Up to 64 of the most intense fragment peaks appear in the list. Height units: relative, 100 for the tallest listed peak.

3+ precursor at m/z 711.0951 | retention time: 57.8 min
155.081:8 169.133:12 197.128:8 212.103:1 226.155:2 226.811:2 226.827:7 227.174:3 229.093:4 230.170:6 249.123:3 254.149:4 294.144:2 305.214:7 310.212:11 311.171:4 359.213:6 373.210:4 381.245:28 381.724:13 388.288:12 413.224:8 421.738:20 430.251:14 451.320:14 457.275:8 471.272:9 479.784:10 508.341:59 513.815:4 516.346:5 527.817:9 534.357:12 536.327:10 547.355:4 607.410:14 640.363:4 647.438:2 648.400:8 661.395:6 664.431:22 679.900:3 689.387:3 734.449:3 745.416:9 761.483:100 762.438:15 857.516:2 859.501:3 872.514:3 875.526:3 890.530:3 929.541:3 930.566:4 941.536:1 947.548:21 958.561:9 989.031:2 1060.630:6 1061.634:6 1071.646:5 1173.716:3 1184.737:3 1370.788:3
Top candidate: TK[TMTpro]NNPVLIGEPGVGK[TMTpro]
Confidence in the match: confident
PTMs: a TMTpro tag on K2 and a TMTpro tag on K15
Calculated monoisotopic mass: 2130.2658 Da
Mass error: -1.1 ppm
Matched intensity: 87%
Source protein: Chaperone protein ClpB (clpB, Q6MIV0)
Species: Bdellovibrio bacteriovorus
Observed mass: 2130.263 Da
Order not shown by the fragments: T1-K2
Annotated peaks:
155.081 8 internal PG
169.133 12 internal PV-CO
197.128 8 internal PV
212.103 1 internal NP
226.155 2 ?
226.811 2 ?
226.827 7 ?
227.174 3 internal LI
229.093 4 internal NN
230.170 6 ?
249.123 3 ?
254.149 4 internal PGV
294.144 2 ?
305.214 7 cleaved tag
310.212 11 internal PVL
311.171 4 internal NPV
359.213 6 ?
373.210 4 b(4)-NH3^2+
381.245 28 y(5)^2+
381.724 13 b(4)^2+
388.288 12 ?
413.224 8 ?
421.738 20 b(5)-NH3^2+
430.251 14 b(5)^2+
451.320 14 y(1)
457.275 8 ?
471.272 9 b(6)-NH3^2+
479.784 10 b(6)^2+
508.341 59 y(2)
513.815 4 ?
516.346 5 b(2)-H2O
527.817 9 b(7)-NH3^2+
534.357 12 b(2)
536.327 10 b(7)^2+
547.355 4 internal K[TMTpro]N
607.410 14 y(3)
640.363 4 ?
647.438 2 ?
648.400 8 b(3)
661.395 6 internal K[TMTpro]NN
664.431 22 y(4)
679.900 3 ?
689.387 3 ?
734.449 3 a(4)
745.416 9 b(4)-NH3
761.483 100 y(5)
762.438 15 b(4)
857.516 2 ?
859.501 3 b(5)
872.514 3 y(6)-H2O
875.526 3 ?
890.530 3 y(6)
929.541 3 y(7)-H2O
930.566 4 a(6)
941.536 1 b(6)-NH3
947.548 21 y(7)
958.561 9 b(6)
989.031 2 ?
1060.630 6 y(8)
1061.634 6 y(8) iso1
1071.646 5 b(7)
1173.716 3 y(9)
1184.737 3 b(8)
1370.788 3 b(10)

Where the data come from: The protease here was trypsin. Mass spectrometer: Orbitrap Fusion Lumos.